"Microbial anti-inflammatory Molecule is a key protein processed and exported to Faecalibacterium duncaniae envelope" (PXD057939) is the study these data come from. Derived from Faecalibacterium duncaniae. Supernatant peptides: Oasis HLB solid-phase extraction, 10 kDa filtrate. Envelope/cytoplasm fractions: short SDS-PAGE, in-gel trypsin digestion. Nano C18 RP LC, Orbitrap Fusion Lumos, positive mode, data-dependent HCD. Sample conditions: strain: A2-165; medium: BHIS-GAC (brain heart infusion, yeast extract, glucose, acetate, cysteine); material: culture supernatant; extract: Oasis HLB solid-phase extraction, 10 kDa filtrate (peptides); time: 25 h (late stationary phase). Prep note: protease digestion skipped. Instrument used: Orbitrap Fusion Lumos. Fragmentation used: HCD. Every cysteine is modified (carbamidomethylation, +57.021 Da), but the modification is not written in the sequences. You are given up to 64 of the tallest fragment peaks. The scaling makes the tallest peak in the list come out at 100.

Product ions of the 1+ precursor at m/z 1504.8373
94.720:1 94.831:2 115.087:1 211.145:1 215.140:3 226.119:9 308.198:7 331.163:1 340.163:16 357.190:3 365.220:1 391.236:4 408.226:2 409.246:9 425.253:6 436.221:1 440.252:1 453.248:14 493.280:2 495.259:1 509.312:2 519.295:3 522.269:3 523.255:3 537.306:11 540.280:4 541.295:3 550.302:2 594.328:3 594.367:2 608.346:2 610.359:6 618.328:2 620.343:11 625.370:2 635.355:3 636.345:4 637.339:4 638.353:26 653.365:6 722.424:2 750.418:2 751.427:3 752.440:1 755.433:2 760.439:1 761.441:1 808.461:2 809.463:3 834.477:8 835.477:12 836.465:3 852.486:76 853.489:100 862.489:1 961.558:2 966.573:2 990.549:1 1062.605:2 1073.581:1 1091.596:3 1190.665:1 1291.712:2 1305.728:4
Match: SLPQNIPPLTQTPV - probable, 90%
Mods: none; Calculated monoisotopic mass: 1503.8297 Da; Precursor mass error: +0.2 ppm; Share of listed intensity explained: 45%; Bond coverage: 4 of 13; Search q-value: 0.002; From protein: Beta-casein (CSN2, P02666); Protein's organism: Bos taurus; Measured neutral mass: 1503.830 Da; Stretches of unproven order: S1-N5, P8-T12, P13-V14
What each peak is: y2 (215.14) | y7 (755.43) | y8 (852.49) | b5 (540.28) | b6 (653.37) | b7 (750.42) | y8-H2O (834.48) | a6 (625.37) | a7 (722.42) | int. IPP (308.20) | int. TQT (331.16) | int. PQN (340.16) | int. PPLT (409.25) | int. PLTQ (440.25) | int. LPQN (453.25) | int. PPLTQ (537.31) | int. PQNIP (550.30) | int. PPLTQT (638.35)